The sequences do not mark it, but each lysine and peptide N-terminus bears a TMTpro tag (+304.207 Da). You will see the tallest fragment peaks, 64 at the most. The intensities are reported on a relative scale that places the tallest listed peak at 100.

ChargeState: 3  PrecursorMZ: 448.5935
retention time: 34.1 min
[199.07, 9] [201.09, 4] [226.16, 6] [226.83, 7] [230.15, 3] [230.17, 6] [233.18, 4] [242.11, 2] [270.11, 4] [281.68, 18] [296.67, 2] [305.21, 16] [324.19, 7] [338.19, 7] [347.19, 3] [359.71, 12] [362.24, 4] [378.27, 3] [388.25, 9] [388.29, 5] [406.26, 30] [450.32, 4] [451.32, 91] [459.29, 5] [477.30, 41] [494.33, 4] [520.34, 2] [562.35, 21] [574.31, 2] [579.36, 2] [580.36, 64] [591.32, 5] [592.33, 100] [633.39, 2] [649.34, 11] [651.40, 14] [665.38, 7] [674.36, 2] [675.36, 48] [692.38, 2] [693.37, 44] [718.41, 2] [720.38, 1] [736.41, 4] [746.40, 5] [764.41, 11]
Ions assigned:
451.32,y1 +K
226.16,y1^2
580.36,y2 +E
651.40,y3 +A
406.26,b1 +T
477.30,b2 +A
592.33,b3 +D
693.37,b4 +T
764.41,b5 +A
562.35,y2-H2O
281.68,y2-H2O^2
633.39,y3-H2O
459.29,b2-H2O
574.31,b3-H2O
675.36,b4-H2O
746.40,b5-H2O
378.27,a1
665.38,a4
736.41,a5
201.09,AE internal
305.21,tag ion
Peptide call: TADTAEK (0.99)
Calculated monoisotopic mass: 1342.7589 Da
Mass error: -0.2 ppm
Matched intensity: 82%
Backbone bonds with an ion: 6 of 6
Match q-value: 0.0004
Source protein: Large ribosomal subunit protein bL17 (rplQ, Q6MJ37)
Residues: 125-131
Taxon: Bdellovibrio bacteriovorus
Observed mass: 1342.759 Da
Residues whose order the peaks leave open: none

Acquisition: Taxon: Bdellovibrio bacteriovorus HD100. Recorded for this sample: strain: HD100 and K-12 MG1655; material: cell pellet; genotype: wild type; medium: Ca/HEPES buffer. Protease: trypsin. Measured on Orbitrap Fusion Lumos.